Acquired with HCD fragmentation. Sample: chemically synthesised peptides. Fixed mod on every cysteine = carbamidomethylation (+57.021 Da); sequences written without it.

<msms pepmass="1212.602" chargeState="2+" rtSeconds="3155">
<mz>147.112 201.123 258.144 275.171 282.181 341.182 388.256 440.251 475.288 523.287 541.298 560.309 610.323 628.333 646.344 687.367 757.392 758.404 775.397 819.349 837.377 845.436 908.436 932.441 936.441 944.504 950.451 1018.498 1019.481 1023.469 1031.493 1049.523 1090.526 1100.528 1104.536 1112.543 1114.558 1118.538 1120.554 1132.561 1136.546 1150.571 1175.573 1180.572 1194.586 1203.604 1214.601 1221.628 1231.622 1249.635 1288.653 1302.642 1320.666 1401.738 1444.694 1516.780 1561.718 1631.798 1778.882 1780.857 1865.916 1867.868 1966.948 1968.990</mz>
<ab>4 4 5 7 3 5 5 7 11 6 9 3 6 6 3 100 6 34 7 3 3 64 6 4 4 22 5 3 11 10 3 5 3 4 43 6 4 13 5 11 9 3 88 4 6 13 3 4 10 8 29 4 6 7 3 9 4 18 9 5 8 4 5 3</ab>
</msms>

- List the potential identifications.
  VTVGTTSFDDLIACVSAPDSLQK - very high, 99%

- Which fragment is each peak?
  147.112 y1 | 201.123 b2 | 258.144 y2-NH3 | 275.171 y2 | 282.181 b3-H2O | 388.256 y3 | 440.251 b5-H2O | 475.288 y4 | 541.298 b6-H2O | 628.333 b7-H2O | 646.344 b7 | 687.367 y6 | 758.404 y7 | 775.397 b8-H2O | 845.436 y8 | 908.436 b9 | 944.504 y9 | 1023.469 b10 | 1104.536 y10 | 1112.543 y21++ | 1118.538 b11-H2O | 1136.546 b11 | 1175.573 y11 | 1203.604 p-H2O++ | 1221.628 a12 | 1231.622 b12-H2O | 1249.635 b12 | 1288.653 y12 | 1320.666 b13 | 1401.738 y13 | 1516.780 y14 | 1631.798 y15 | 1778.882 y16 | 1865.916 y17 | 1966.948 y18

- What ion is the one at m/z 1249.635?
  The ion at m/z 1249.635 is b12, corresponding to the first 12 residues (VTVGTTSFDDLI), charge 1+.